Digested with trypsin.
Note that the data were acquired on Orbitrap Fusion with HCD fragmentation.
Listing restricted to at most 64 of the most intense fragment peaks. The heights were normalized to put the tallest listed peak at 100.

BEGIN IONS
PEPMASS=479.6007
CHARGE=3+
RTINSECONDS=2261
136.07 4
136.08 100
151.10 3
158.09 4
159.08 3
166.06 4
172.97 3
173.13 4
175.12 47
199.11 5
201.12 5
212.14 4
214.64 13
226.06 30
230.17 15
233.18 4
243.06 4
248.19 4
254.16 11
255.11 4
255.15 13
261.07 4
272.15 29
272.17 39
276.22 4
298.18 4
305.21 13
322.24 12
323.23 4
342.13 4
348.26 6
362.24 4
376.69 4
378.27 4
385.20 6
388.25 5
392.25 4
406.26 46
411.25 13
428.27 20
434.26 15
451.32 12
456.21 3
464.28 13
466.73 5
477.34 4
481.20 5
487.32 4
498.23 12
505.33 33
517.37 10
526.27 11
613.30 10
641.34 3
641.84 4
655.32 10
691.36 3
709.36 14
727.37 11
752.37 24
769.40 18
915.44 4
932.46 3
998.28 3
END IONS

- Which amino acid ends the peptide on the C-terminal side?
  Arginine, R.

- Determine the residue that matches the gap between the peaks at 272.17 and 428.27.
  Taking the difference yields 156.10, in agreement with arginine (R), residue mass 156.10.

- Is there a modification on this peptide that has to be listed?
  Yes, the peptide has a TMTpro tag on the N-terminus.

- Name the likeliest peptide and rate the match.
  [+304.2071]-TVYPEDRPR [99%]

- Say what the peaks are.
    136.08 imm. Y
  158.09 y1-NH3
  175.12 y1
  214.64 y3++
  254.16 y2-H2O
  255.15 y2-NH3
  272.15 y4++
  272.17 y2
  305.21 intact tag
  342.13 PED internal
  376.69 y6-NH3++
  378.27 a1
  385.20 y6++
  406.26 b1
  411.25 y3-NH3
  428.27 y3
  466.73 y7++
  477.34 a2
  487.32 b2-H2O
  498.23 PEDR internal
  505.33 b2
  526.27 y4-NH3
  655.32 y5-NH3
  752.37 y6-NH3
  769.40 y6
  915.44 y7-NH3
  932.46 y7